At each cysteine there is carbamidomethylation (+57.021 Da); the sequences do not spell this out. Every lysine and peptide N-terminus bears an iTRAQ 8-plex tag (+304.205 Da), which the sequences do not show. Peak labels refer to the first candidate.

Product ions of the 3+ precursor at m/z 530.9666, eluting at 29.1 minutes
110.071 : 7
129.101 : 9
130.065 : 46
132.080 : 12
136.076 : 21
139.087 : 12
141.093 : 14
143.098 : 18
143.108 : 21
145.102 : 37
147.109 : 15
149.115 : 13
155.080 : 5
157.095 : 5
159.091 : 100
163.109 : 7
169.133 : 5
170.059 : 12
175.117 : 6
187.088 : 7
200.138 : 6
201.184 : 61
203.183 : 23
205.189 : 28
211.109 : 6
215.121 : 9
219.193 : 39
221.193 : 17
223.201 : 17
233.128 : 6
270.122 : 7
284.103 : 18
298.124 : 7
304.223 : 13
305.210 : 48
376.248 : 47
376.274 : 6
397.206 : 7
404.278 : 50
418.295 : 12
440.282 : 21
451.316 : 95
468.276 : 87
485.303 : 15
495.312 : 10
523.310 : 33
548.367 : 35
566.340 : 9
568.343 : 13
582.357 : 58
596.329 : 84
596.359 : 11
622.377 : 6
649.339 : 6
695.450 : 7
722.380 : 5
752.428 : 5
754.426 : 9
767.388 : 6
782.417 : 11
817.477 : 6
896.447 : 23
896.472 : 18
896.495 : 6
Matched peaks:
- 451.316: y1 +K
- 582.357: y2 +M
- 695.450: y3 +I
- 468.276: b1 +Y
- 596.329: b2 +Q
- 782.417: b3 +W
- 896.447: b4 +N
- 440.282: a1
- 568.343: a2
- 754.426: a3
- 136.076: Imm-Y
- 159.091: Imm-W
- 305.210: cleaved tag
Suggested sequence: YQWNIMK (0.99)
Modified residues: only the fixed ones
Chemical formula: C60[13C]14H115N17[15N]2O17S
Backbone bonds with an ion: 6 of 6
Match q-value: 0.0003
Residues whose order the peaks leave open: none

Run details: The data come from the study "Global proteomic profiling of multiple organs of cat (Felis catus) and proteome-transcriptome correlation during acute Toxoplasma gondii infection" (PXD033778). The sample was prepared from Felis catus. The sample: time: 7 days post-infection. Digestion of the proteins employed trypsin. The spectra were recorded on TripleTOF 5600.